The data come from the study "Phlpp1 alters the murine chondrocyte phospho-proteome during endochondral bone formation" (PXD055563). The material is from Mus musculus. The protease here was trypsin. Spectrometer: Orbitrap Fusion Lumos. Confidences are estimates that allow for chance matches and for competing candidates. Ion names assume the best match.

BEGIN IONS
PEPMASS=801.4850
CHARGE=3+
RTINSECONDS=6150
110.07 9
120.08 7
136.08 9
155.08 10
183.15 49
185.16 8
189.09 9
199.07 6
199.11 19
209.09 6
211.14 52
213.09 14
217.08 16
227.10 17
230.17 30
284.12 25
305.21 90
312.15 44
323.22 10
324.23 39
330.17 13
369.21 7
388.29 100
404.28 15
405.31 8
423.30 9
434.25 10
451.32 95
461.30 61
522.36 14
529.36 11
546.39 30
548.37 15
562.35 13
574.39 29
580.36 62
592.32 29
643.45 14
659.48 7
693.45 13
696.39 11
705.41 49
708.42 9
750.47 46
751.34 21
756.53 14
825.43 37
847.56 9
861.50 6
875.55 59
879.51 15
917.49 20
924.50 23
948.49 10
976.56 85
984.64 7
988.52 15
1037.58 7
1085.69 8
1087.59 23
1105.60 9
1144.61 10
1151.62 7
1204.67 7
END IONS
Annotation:
y1: 451.32
intact tag: 305.21
y6: 976.56
y2: 580.36
b5: 875.55
y4: 750.47
b3-H2O: 312.15
PLL internal: 324.23
PEG internal: 284.12
y7-H2O: 1087.59
b2: 217.08
y5: 879.51
IK[+304.2071]P internal: 643.45
IIK[+304.2071]P internal: 756.53
b3: 330.17
y3: 693.45
y2-H2O: 562.35
PLLV internal: 423.30
a5: 847.56
y7: 1105.60
a2: 189.09
b7: 1085.69
y8: 1204.67
IIK[+304.2071] internal: 659.48
y5-H2O: 861.50
b2-H2O: 199.07
Likeliest peptide: DTIIK[+304.2071]PLLVEPEGLEK[+304.2071] [near certain]
Mods: a TMTpro tag on K5 and a TMTpro tag on K16; Elemental formula: C98[13C]14H190N20[15N]4O32; Error: +0.1 ppm; Explained intensity: 48%; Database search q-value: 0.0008; Protein: Alpha-2-macroglobulin (A2M, Q7SIH1); Organism: Bos taurus; Neutral mass: 2401.433 Da; Stretches of unproven order: D1-T2, I4-K5, P6-L7